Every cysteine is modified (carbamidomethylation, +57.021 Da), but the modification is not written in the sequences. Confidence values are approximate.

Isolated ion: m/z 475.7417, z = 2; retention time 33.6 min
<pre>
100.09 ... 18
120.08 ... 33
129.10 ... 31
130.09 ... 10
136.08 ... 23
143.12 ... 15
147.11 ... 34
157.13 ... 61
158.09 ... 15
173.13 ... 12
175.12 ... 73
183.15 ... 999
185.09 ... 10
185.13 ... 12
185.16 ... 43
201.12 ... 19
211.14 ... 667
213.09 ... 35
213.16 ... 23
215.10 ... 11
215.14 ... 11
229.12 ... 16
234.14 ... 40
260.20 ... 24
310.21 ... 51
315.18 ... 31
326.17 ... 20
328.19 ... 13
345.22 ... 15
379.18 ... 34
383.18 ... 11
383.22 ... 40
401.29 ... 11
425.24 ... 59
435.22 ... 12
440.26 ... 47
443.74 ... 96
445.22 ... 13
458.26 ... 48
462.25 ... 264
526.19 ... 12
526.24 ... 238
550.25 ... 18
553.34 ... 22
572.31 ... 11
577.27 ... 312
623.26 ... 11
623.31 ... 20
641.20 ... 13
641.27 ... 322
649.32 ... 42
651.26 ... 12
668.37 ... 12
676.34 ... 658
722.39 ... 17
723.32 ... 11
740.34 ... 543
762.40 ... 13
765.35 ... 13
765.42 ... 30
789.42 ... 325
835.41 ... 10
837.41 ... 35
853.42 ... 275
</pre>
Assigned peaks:
183.15 → a2
211.14 → b2
676.34 → y6-CH4SO
740.34 → y6
789.42 → y7-CH4SO
641.27 → y5
577.27 → y5-CH4SO
853.42 → y7
462.25 → y4-CH4SO
526.24 → y4
443.74 → p-CH4SO 2+
175.12 → y1
425.24 → b4
310.21 → b3
185.16 → LV-CO internal
379.18 → y3
120.08 → immonium F
315.18 → y3-CH4SO
213.16 → LV internal
158.09 → y1-NH3
328.19 → LVD internal
572.31 → b5
215.10 → VD internal
623.26 → y5-H2O
723.32 → y6-NH3
835.41 → y7-H2O
Leading candidate: PLVDFGM[+15.9949]R
Conf.: 0.99
Calculated monoisotopic mass: 949.4691 Da
Share of listed intensity explained: 86%
Cleavages seen: 6 of 7
Order not shown by the fragments: G6-M7

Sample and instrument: Peptides were generated by digestion with trypsin. Mass spectrometer: Orbitrap Exploris 480. Fragmentation method: HCD.